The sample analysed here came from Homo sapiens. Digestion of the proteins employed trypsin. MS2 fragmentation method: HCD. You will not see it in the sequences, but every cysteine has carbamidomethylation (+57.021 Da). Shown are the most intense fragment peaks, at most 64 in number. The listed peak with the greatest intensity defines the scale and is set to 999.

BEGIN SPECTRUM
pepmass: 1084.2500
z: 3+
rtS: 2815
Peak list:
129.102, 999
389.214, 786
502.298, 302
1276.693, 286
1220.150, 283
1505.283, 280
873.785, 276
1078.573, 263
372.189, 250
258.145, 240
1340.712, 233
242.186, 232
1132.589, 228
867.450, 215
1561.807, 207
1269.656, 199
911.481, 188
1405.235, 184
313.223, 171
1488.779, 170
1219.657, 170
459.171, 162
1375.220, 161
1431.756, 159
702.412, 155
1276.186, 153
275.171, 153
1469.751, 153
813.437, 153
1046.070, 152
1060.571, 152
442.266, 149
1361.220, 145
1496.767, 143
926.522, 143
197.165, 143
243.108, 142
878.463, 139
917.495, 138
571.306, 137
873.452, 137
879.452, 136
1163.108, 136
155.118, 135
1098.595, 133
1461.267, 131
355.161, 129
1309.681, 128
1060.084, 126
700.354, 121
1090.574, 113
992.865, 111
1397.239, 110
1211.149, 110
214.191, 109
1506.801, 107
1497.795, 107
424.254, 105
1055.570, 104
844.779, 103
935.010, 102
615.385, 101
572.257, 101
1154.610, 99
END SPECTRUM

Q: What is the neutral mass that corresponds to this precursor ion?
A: First m/z − 1.00728, then × 3: 3249.728 Da.

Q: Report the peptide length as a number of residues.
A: 28 residues.

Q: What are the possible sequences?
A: {"KLAEQ[+0.9840]ELIETSERVQLLHSQNTSLINQK": "99%"}

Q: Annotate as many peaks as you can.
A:
  129.102 y1-H2O
  214.191 a2
  242.186 b2
  243.108 QN internal
  258.145 y2-NH3
  275.171 y2
  313.223 b3
  372.189 y3-NH3
  389.214 y3
  424.254 b4-H2O
  442.266 b4
  459.171 AEQ[+0.9840]E internal
  502.298 y4
  571.306 b5
  615.385 y5
  700.354 b6
  702.412 y6
  813.437 b7
  878.463 b15^2+
  917.495 y8
  926.522 b8
  935.010 b16^2+
  1055.570 b9
  1060.084 b18^2+
  1078.573 precursor-NH3^3+
  1098.595 y19^2+
  1132.589 y10
  1154.610 y20-NH3^2+
  1163.108 y20^2+
  1211.149 y21-NH3^2+
  1219.657 y21^2+
  1220.150 y21^2+ 13C
  1269.656 y11
  1276.186 y22^2+
  1276.693 y22^2+ 13C
  1309.681 b23-H2O^2+
  1340.712 y23^2+
  1375.220 b24^2+
  1405.235 y24^2+
  1431.756 b25^2+
  1461.267 y25-NH3^2+
  1469.751 y25^2+
  1488.779 b26^2+
  1496.767 y26-NH3^2+
  1505.283 y26^2+
  1561.807 y27^2+

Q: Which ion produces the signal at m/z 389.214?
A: m/z 389.214 is y3: the last 3 residues (NQK), charge 1+.

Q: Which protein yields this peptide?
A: Myosin-6 (MYH6, P13533), residues 1702 to 1729 (shared; other genes: 1).